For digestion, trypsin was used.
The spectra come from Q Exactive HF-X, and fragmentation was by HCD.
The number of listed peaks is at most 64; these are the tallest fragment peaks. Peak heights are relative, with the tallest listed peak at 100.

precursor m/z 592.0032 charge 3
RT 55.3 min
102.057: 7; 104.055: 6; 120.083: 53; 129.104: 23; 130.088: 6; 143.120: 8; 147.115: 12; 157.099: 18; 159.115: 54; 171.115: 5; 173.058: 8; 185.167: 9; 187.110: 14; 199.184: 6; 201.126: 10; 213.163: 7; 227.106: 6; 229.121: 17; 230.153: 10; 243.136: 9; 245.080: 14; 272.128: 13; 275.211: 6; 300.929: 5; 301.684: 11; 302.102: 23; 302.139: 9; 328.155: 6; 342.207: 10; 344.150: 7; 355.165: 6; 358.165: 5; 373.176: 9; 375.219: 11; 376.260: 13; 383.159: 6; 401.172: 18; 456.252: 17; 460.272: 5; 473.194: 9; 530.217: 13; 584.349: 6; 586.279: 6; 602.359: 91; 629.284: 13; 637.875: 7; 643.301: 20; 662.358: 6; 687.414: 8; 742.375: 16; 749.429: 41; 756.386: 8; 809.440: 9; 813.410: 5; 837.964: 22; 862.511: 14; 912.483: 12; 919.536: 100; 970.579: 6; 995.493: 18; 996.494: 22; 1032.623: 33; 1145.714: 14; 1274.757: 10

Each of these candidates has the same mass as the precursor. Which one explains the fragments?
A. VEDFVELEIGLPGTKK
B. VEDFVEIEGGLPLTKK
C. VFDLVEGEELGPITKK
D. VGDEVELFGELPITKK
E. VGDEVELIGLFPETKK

Choice E (VGDEVELIGLFPETKK).

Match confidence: very strong
Annotation: y8 = 919.536, y5 = 602.359, imm. F = 120.083, y6 = 749.429, y9 = 1032.623, a2 = 129.104, internal-GDE = 302.102, y15^2+ = 837.964, b2 = 157.099, b4 = 401.172, internal-PETK = 456.252, internal-EV = 229.121, b7 = 742.375, y10 = 1145.714, y7 = 862.511, internal-DE = 245.080, b6 = 629.284, y3 = 376.260, b3 = 272.128, b9 = 912.483, y1 = 147.115, y5^2+ = 301.684, y6^2+ = 375.219, internal-TK = 230.153, internal-EV-CO = 201.126, y11 = 1274.757, internal-VEL = 342.207, a4 = 373.176, internal-DEVE = 473.194, internal-EL = 243.136, internal-GD = 173.058, y12^2+ = 687.414, internal-IG-CO = 143.120, y11^2+ = 637.875, imm. E = 102.057, internal-DEV = 344.150, b4-H2O = 383.159, y2 = 275.211, internal-PET = 328.155, y5-H2O = 584.349, y1-NH3 = 130.088, internal-PE = 227.106, y8^2+ = 460.272, internal-IG = 171.115, internal-EVE = 358.165